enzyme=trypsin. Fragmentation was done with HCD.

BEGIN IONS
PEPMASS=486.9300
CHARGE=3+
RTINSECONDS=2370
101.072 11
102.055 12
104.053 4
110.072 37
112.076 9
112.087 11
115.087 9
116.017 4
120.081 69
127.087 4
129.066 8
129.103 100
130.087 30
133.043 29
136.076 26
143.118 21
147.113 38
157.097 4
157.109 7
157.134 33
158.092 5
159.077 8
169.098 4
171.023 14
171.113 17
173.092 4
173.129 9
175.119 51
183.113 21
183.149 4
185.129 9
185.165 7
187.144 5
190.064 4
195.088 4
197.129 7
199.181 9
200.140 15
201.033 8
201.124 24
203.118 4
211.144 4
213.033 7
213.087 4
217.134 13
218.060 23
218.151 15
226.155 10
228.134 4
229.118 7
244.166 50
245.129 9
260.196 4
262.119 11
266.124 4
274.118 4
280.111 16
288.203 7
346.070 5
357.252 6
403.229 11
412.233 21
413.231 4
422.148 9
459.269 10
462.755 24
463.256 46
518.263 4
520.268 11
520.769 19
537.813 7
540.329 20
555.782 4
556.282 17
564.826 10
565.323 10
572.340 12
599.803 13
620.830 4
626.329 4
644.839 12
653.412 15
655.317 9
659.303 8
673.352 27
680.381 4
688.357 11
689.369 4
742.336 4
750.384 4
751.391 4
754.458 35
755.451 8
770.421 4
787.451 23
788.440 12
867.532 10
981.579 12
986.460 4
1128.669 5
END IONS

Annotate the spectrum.
147.113 = y1, 218.151 = y2, 412.233 = y4, 540.329 = y5, 653.412 = y6, 754.458 = y7, 867.532 = y8, 981.579 = y9, 1128.669 = y10, 564.826 = y10^2, 644.839 = y11^2, 673.352 = y12^2, 171.113 = b2, 129.103 = y1-H2O, 130.087 = y1-NH3, 200.140 = y2-H2O, 201.124 = y2-NH3, 143.118 = a2, 266.124 = int(GHA), 422.148 = int(C[Carbamidomethyl]FN), 110.072 = immonium H, 120.081 = immonium F, 133.043 = immonium C(cam), 565.323 = y10^2 M+1

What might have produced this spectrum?
LGC[Carbamidomethyl]FNLTIKGHAK (90%)

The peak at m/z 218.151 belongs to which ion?
Ion: y2. m/z: 218.151. Corresponds to the last 2 residues (AK), charge 1+.